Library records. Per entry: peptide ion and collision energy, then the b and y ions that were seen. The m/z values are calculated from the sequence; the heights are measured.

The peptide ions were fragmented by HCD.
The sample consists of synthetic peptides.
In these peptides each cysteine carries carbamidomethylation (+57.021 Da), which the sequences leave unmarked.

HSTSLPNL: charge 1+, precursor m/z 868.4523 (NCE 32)
225.10 / 60 <b2+>, 246.14 / 8 <y2+>, 326.15 / 17 <b3+>, 343.20 / 59 <y3+>, 413.18 / 40 <b4+>, 456.28 / 8 <y4+>, 526.26 / 100 <b5+>, 737.36 / 10 <b7+>

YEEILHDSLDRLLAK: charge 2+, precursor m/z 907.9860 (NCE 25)
147.11 / 7 <y1+>, 218.15 / 22 <y2+>, 293.11 / 16 <b2+>, 331.23 / 13 <y3+>, 422.16 / 46 <b3+>, 444.32 / 4 <y4+>, 535.24 / 34 <b4+>, 584.33 / 13 <y10++>, 600.42 / 38 <y5+>, 640.87 / 28 <y11++>,
648.32 / 15 <b5+>, 686.33 / 7 <b11++>, 697.41 / 22 <y12++>, 715.45 / 7 <y6+>, 742.87 / 41 <b12++>, 761.93 / 44 <y13++>, 785.38 / 28 <b6+>, 799.41 / 71 <b13++>, 826.45 / 6 <y14++>, 828.53 / 4 <y7+>,
834.93 / 100 <b14++>, 900.41 / 35 <b7+>, 915.56 / 60 <y8+>, 987.44 / 4 <b8+>, 1030.59 / 47 <y9+>, 1100.53 / 4 <b9+>, 1167.65 / 65 <y10+>, 1215.55 / 28 <b10+>, 1280.73 / 29 <y11+>, 1484.74 / 7 <b12+>,
1522.86 / 6 <y13+>, 1597.82 / 9 <b13+>

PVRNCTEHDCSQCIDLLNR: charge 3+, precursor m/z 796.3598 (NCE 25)
497.73 / 25 <b8++>, 515.33 / 50 <y4+>, 555.24 / 100 <b9++>, 630.36 / 50 <y5+>, 635.26 / 50 <b10++>, 742.80 / 50 <b12++>, 743.44 / 25 <y6+>, 765.84 / 50 <y12++>, 822.82 / 50 <b13++>, 857.39 / 50 <b7+>,
879.36 / 25 <b14++>, 903.47 / 75 <y7+>, 936.87 / 75 <b15++>, 1031.53 / 25 <y8+>, 1118.56 / 50 <y9+>, 1278.59 / 50 <y10+>, 1393.62 / 25 <y11+>

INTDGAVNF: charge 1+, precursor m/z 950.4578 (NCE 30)
228.13 / 100 <b2+>, 280.13 / 65 <y2+>, 329.18 / 46 <b3+>, 379.20 / 18 <y3+>, 444.21 / 75 <b4+>, 572.27 / 83 <b6+>, 671.34 / 32 <b7+>, 723.33 / 32 <y7+>

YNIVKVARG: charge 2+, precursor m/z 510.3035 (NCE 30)
278.11 / 100 <b2+>, 303.18 / 10 <y3+>, 315.21 / 3 <y6++>, 371.75 / 25 <y7++>, 391.20 / 35 <b3+>, 402.25 / 27 <y4+>, 428.77 / 35 <y8++>, 490.27 / 5 <b4+>, 530.34 / 62 <y5+>, 629.41 / 86 <y6+>,
742.49 / 33 <y7+>, 856.54 / 5 <y8+>

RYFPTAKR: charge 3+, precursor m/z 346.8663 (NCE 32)
175.12 / 100 <y1+>, 286.68 / 5 <y5++>, 303.21 / 18 <y2+>, 320.17 / 73 <b2+>, 374.25 / 43 <y3+>, 467.24 / 89 <b3+>, 475.30 / 47 <y4+>, 572.35 / 20 <y5+>

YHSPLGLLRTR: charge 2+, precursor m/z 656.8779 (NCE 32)
175.12 / 41 <y1+>, 276.17 / 6 <y2+>, 301.13 / 100 <b2+>, 388.16 / 40 <b3+>, 463.30 / 19 <y8++>, 506.82 / 29 <y9++>, 575.35 / 33 <y10++>, 715.46 / 6 <y6+>, 925.59 / 32 <y8+>, 1012.63 / 30 <y9+>,
1138.64 / 5 <b10+>

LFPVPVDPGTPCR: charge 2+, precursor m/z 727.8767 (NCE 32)
261.16 / 19 <b2+>, 358.21 / 11 <b3+>, 401.68 / 3 <y7++>, 432.20 / 5 <y3+>, 457.28 / 2 <b4+>, 499.74 / 51 <y9++>, 549.27 / 3 <y10++>, 590.27 / 2 <y5+>, 597.80 / 2 <y11++>, 671.33 / 2 <y12++>,
687.32 / 100 <y6+>, 802.35 / 17 <y7+>, 901.42 / 4 <y8+>, 998.47 / 61 <y9+>, 1097.54 / 3 <y10+>, 1194.59 / 12 <y11+>

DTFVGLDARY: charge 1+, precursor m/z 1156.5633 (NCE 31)
182.08 / 2 <y1+>, 217.08 / 2 <b2+>, 338.18 / 5 <y2+>, 364.15 / 7 <b3+>, 409.22 / 100 <y3+>, 463.22 / 4 <b4+>, 520.24 / 6 <b5+>, 524.25 / 4 <y4+>, 633.32 / 3 <b6+>, 694.35 / 2 <y6+>,
748.35 / 1 <b7+>, 793.42 / 3 <y7+>, 940.49 / 2 <y8+>, 975.49 / 8 <b9+>, 1041.54 / 47 <y9+>

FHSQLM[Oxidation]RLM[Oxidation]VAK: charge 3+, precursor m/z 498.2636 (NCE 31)
147.11 / 28 <y1+>, 218.15 / 17 <y2+>, 285.13 / 100 <b2+>, 317.22 / 4 <y3+>, 372.17 / 7 <b3+>, 458.73 / 1 <b7++>, 464.25 / 3 <y4+>, 497.28 / 2 <y8++>, 500.23 / 2 <b4+>, 515.27 / 10 <b8++>,
561.31 / 4 <y9++>, 588.79 / 21 <b9++>, 604.83 / 50 <y10++>, 613.31 / 1 <b5+>, 638.32 / 6 <b10++>, 673.36 / 6 <y11++>

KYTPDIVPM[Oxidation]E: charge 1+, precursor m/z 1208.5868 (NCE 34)
292.17 / 9 <b2+>, 295.10 / 7 <y2+>, 392.15 / 85 <y3+>, 393.21 / 24 <b3+>, 490.27 / 2 <b4+>, 491.22 / 8 <y4+>, 605.29 / 19 <b5+>, 718.38 / 28 <b6+>, 816.38 / 5 <y7+>, 817.45 / 100 <b7+>,
914.50 / 2 <b8+>, 917.43 / 2 <y8+>, 1061.53 / 1 <b9+>

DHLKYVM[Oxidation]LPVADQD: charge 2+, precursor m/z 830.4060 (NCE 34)
134.04 / 9 <y1+>, 253.09 / 100 <b2+>, 262.10 / 40 <y2+>, 366.18 / 63 <b3+>, 377.13 / 10 <y3+>, 448.17 / 11 <y4+>, 452.22 / 11 <b7++>, 494.27 / 14 <b4+>, 508.77 / 19 <b8++>, 557.29 / 30 <b9++>,
606.83 / 8 <b10++>, 644.29 / 52 <y6+>, 657.34 / 18 <b5+>, 756.40 / 24 <b6+>, 903.44 / 33 <b7+>, 1016.52 / 47 <b8+>, 1212.64 / 15 <b10+>, 1398.71 / 9 <b12+>

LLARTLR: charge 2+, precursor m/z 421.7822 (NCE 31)
175.12 / 100 <y1+>, 227.18 / 40 <b2+>, 273.18 / 6 <y4++>, 288.20 / 8 <y2+>, 298.21 / 4 <b3+>, 308.70 / 17 <y5++>, 365.24 / 25 <y6++>, 389.25 / 23 <y3+>, 454.31 / 11 <b4+>, 555.36 / 23 <b5+>,
616.39 / 11 <y5+>, 668.45 / 32 <b6+>, 729.47 / 4 <y6+>

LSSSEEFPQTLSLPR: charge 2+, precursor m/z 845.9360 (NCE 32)
175.12 / 3 <y1+>, 201.12 / 5 <b2+>, 272.17 / 15 <y2+>, 385.26 / 5 <y3+>, 456.27 / 5 <y8++>, 472.29 / 13 <y4+>, 504.23 / 2 <b5+>, 529.80 / 3 <y9++>, 585.37 / 6 <y5+>, 633.27 / 3 <b6+>,
686.42 / 7 <y6+>, 780.34 / 2 <b7+>, 814.48 / 4 <y7+>, 911.53 / 100 <y8+>, 1058.60 / 25 <y9+>, 1187.64 / 16 <y10+>, 1316.68 / 6 <y11+>, 1403.72 / 4 <y12+>, 1490.75 / 3 <y13+>, 1577.78 / 1 <y14+>